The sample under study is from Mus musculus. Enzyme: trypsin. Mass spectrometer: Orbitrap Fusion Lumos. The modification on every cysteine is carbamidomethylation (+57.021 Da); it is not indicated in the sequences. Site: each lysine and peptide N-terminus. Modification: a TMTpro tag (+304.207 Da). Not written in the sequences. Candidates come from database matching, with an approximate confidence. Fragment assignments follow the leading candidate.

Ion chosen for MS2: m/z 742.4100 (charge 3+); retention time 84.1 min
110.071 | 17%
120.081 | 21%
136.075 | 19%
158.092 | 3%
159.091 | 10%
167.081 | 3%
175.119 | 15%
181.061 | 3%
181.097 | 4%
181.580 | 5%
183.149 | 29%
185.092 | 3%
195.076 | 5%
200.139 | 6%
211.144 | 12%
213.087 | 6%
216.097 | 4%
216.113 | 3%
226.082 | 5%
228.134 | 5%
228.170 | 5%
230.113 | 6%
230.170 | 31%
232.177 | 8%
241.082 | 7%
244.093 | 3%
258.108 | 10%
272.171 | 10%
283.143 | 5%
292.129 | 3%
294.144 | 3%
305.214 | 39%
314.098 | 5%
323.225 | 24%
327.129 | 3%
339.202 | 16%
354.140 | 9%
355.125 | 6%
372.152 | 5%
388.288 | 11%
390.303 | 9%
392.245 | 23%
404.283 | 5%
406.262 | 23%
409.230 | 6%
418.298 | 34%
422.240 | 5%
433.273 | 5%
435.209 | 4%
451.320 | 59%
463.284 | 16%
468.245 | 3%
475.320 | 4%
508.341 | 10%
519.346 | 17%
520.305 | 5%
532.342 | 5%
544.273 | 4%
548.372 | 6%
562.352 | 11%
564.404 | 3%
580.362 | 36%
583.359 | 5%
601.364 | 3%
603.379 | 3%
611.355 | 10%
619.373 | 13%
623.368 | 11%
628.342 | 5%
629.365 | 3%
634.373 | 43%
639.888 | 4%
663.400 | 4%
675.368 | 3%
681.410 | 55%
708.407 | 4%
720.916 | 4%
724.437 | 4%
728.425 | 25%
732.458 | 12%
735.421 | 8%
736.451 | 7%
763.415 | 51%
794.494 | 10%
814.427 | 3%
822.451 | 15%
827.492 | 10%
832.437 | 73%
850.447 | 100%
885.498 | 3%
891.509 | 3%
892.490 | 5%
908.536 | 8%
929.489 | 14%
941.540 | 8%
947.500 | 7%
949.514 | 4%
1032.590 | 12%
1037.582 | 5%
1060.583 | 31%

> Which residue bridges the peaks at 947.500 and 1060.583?
The gap amounts to 113.083; the matching residue is leucine or isoleucine (L/I) at residue mass 113.084.

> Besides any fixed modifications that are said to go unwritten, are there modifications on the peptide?
The answer is no.

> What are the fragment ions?
167.081  SP-H2O internal
183.149  PI-CO internal
185.092  SP internal
200.139  NL-CO internal
211.144  PI internal
216.097  EN-CO internal
226.082  EN-H2O internal
228.134  NL internal
230.113  QE-CO internal
244.093  EN internal
258.108  QE internal
305.214  intact tag
339.202  PIQ internal
354.140  QEN-H2O internal
372.152  QEN internal
390.303  a1
418.298  b1
451.320  y1
468.245  PIQE internal
519.346  b2
562.352  y2-H2O
580.362  y2
634.373  b3
663.400  y3-H2O
681.410  y3
735.421  a4
763.415  b4
794.494  y4
822.451  a5
832.437  b5-H2O
850.447  b5
891.509  y5-NH3
908.536  y5
929.489  b6-H2O
947.500  b6
1032.590  a7
1037.582  y6
1060.583  b7

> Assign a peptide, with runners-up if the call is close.
LTDESPIQENLTEK (99%)

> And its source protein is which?
Telomere-associated protein RIF1 (Rif1, Q6PR54), residues 1453 to 1466.

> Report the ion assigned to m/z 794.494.
Peak at m/z 794.494, assigned y4: the last 4 residues (LTEK), charge 1+.